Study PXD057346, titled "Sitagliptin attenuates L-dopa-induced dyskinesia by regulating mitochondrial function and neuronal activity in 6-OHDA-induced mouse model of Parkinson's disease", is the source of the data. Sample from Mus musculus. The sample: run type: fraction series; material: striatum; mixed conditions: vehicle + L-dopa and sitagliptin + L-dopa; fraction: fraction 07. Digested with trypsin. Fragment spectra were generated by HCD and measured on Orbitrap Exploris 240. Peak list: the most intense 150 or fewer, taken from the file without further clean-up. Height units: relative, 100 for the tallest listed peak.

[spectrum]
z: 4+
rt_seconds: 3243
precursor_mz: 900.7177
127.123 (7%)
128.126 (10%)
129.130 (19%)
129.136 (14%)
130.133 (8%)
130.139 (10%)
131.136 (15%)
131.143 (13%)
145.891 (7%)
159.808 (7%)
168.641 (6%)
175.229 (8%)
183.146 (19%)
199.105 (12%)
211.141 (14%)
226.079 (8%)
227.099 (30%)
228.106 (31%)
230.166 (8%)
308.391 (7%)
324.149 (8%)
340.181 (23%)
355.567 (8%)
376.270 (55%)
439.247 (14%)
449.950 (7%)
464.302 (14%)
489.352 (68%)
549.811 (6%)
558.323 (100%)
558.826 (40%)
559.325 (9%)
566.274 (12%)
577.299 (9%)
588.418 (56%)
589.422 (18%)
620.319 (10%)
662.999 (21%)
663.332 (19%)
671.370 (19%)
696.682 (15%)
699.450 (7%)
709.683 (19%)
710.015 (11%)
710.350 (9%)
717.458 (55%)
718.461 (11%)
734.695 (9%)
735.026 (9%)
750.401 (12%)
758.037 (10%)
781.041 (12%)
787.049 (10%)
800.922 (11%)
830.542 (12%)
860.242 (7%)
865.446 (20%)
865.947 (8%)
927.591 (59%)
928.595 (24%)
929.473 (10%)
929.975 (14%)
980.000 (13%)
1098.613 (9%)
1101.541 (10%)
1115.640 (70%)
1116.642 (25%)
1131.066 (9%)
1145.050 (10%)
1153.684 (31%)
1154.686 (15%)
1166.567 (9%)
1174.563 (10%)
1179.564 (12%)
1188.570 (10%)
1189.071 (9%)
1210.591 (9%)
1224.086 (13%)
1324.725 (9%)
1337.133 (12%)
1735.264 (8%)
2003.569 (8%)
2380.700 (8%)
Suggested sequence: (+229.16)-RGK(+229.16)AEDPEGTTEQETGGSSAPEPLEVIK(+229.16)
Match probability: 0.99
Chemical formula: C145[13C]12H258N37[15N]3O55
Calculated monoisotopic mass: 3598.8935 Da
Intensity explained: 82%
Cleavages seen: 18 of 27
Assignments:
127.123 reporter ion
128.126 reporter ion
129.130 reporter ion
129.136 reporter ion
130.133 reporter ion
130.139 reporter ion
131.136 reporter ion
131.143 reporter ion
183.146 internal PL-CO
199.105 internal PE-CO
211.141 internal PL
227.099 internal PE
230.166 cleaved tag
324.149 internal PEP
340.181 internal EPL
376.270 y1
439.247 internal PLEV
464.302 y6++
489.352 y2
549.811 b6-NH3++
558.323 b6++
558.826 b6++ isotope
559.325 b6++ 2nd isotope
566.274 internal PEPLE
577.299 b12+++
588.418 y3
589.422 y3 isotope
662.999 b14+++
663.332 b14+++ isotope
671.370 b8++
696.682 b15+++
699.450 y4-H2O
717.458 y4
718.461 y4 isotope
734.695 b17+++
735.026 b17+++ isotope
750.401 b10++
800.922 b11++
830.542 y5
865.446 b12++
865.947 b12++ isotope
927.591 y6
928.595 y6 isotope
929.473 b13++
929.975 b13++ isotope
1098.613 b6-NH3
1101.541 b17++
1115.640 b6
1116.642 b6 isotope
1145.050 b18++
1153.684 y8
1154.686 y8 isotope
1179.564 b19-H2O++
1188.570 b19++
1189.071 b19++ isotope
1224.086 b20++
1337.133 b22++